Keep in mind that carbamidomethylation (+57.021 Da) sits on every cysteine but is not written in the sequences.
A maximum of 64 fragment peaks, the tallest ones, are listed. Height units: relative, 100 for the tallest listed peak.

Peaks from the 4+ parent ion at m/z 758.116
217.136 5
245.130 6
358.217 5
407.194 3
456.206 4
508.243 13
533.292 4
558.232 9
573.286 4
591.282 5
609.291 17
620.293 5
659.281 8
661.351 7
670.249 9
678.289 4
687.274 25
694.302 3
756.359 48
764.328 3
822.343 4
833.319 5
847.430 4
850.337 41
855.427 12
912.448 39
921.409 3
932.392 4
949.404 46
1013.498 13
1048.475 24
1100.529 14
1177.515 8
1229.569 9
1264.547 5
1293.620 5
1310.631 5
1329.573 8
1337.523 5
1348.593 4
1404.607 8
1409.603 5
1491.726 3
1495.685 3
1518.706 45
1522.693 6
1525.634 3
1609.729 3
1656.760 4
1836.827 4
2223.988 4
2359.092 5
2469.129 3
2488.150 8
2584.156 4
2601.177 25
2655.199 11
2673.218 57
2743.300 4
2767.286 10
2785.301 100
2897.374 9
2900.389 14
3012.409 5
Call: MLLADQGQSWKEEVVTVETWQEGSLK and a potassium ion in place of a proton (+37.956 Da), position not fixed by the fragments (0.40)
What each peak is:
533.292 y5
661.351 y6
847.430 y7
2601.177 y22
2785.301 y24
245.130 b2
358.217 b3
2469.129 y21-NH3
2584.156 y22-NH3
2655.199 y23-NH3
2767.286 y24-H2O
217.136 a2

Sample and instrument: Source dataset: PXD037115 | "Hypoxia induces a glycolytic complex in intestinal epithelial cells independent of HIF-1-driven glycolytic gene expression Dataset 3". Source species: Homo sapiens. Experimental condition: strain: Caco-2; material: cells. Peptides were produced with trypsin as the protease. For these measurements the instrument was Q Exactive. The software merged each recognised isotope cluster into one peak at charge 1.